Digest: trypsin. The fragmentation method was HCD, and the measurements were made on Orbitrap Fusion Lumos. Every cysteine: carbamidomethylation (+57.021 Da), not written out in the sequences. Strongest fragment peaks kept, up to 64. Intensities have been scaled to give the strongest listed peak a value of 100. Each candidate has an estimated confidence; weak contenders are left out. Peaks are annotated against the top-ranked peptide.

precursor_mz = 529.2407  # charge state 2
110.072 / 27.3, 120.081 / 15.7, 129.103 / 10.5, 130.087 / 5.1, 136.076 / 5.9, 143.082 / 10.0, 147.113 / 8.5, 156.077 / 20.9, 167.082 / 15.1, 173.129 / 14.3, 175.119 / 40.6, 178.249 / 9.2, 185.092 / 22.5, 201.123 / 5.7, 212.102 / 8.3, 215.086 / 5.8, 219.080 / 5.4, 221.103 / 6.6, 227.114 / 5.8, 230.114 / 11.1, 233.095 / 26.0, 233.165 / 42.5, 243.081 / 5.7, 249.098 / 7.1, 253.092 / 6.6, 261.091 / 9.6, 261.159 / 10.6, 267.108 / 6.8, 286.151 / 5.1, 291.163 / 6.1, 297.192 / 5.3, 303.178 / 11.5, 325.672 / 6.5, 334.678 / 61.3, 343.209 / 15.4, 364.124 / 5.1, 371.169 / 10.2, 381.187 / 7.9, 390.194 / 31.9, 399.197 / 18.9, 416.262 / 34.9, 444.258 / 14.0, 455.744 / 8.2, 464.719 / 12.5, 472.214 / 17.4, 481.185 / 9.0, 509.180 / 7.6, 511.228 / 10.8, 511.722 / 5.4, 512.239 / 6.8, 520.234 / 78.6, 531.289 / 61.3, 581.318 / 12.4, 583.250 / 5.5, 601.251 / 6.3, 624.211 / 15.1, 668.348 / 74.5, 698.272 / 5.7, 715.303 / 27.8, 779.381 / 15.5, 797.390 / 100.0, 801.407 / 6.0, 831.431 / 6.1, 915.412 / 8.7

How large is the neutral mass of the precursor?
It is 1056.467 Da, since (m/z − 1.00728) × 2 gives that value.

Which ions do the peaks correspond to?
| m/z | ion |
|---|---|
| 110.07 | Imm-H |
| 175.12 | y1 |
| 233.10 | a2 |
| 243.08 | b2-H2O |
| 249.10 | int(EH-H2O) |
| 253.09 | int(HD) |
| 261.09 | b2 |
| 267.11 | int(EH) |
| 286.15 | y2-NH3 |
| 303.18 | y2 |
| 325.67 | y5-H2O 2+ |
| 334.68 | y5 2+ |
| 390.19 | y6-H2O 2+ |
| 399.20 | y6 2+ |
| 416.26 | y3 |
| 464.72 | y7 2+ |
| 509.18 | b4-H2O |
| 520.23 | prec-H2O 2+ |
| 531.29 | y4 |
| 624.21 | b5-H2O |
| 668.35 | y5 |
| 779.38 | y6-H2O |
| 797.39 | y6 |

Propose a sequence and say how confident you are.
EMEHDLQR 0.99

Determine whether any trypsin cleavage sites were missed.
Missed cleavages: none.